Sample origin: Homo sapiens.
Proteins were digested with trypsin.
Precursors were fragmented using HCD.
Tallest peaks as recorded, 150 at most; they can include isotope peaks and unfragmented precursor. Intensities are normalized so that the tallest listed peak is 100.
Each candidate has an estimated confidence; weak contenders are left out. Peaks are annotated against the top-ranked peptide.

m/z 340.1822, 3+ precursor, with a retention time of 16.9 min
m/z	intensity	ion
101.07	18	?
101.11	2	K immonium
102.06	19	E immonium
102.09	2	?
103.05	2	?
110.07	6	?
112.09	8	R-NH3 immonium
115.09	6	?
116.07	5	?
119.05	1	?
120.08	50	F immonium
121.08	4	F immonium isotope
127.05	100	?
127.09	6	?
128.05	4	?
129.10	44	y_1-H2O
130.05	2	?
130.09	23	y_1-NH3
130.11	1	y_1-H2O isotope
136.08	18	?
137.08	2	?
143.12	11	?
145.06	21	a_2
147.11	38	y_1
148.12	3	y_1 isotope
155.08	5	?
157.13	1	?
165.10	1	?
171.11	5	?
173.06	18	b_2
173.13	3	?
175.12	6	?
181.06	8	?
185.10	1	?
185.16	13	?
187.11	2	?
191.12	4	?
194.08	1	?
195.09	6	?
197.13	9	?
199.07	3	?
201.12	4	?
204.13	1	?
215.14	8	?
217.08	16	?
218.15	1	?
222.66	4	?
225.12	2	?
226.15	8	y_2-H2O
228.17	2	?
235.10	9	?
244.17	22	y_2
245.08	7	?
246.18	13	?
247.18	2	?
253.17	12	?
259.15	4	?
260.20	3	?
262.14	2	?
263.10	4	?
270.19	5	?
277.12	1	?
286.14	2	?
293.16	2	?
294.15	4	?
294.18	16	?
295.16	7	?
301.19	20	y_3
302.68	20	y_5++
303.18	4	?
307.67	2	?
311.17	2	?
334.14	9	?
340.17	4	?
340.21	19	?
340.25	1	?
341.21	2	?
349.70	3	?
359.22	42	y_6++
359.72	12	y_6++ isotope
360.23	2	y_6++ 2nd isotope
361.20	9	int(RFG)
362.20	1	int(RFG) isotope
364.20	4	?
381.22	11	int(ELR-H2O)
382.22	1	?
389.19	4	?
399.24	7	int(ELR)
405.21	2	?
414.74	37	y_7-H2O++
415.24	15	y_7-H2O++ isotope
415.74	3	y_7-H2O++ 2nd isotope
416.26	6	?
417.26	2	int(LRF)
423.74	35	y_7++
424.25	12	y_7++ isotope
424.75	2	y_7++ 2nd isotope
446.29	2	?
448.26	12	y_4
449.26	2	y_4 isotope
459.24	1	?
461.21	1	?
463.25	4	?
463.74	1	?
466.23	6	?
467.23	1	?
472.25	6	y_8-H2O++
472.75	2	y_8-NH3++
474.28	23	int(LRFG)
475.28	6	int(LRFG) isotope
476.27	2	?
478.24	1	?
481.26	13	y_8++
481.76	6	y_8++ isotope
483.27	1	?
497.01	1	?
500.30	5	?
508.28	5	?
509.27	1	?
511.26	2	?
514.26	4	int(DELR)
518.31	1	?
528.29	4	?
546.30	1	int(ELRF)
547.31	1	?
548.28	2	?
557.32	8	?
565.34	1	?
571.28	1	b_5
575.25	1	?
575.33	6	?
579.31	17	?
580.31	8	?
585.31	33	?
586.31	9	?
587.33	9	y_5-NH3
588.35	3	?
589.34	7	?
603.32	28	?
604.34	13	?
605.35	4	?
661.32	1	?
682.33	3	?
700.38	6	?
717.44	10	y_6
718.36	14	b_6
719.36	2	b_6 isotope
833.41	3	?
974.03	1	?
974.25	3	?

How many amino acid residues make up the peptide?
Length: 9 residues.

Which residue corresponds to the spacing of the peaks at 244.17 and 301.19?
Gap 57.02: glycine (G), residue mass 57.02.

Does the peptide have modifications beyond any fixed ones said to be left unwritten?
The answer is no.

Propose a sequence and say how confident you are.
1. GDELRFGPK [99%]

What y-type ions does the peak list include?
y1, y2, y3, y4, y5, y6, y7 and y8.

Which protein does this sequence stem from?
Zinc finger MYM-type protein 3 (ZMYM3, Q14202), residues 1087 to 1095.